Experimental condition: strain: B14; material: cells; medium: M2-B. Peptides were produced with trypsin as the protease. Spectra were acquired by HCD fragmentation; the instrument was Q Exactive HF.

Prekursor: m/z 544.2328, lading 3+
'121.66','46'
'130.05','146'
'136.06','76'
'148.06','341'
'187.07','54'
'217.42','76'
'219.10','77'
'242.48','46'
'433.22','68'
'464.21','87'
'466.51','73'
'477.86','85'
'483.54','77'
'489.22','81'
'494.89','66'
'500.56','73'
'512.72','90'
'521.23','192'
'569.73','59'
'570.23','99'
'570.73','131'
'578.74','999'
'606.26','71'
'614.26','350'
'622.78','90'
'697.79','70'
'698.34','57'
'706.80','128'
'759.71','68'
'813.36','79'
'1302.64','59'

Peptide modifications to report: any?
No, there is none to report.

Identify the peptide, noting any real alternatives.
RFEHQDNNDAQGAE [almost certain, 99%]

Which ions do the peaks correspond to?
* 148.06 = y1 +E
* 219.10 = y2 +A
* 433.22 = b3 +RFE
* 698.34 = b5 +HQ
* 813.36 = b6 +D
* 464.21 = b7²⁺ +N
* 521.23 = b8²⁺ +N
* 578.74 = b9²⁺ +D
* 614.26 = b10²⁺ +A
* 706.80 = b12²⁺ +QG
* 130.05 = y1-H2O
* 569.73 = b9-H2O²⁺
* 570.23 = b9-NH3²⁺
* 187.07 = DA internal
* 570.73 = b9-NH3²⁺ M+1

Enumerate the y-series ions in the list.
y1 and y2.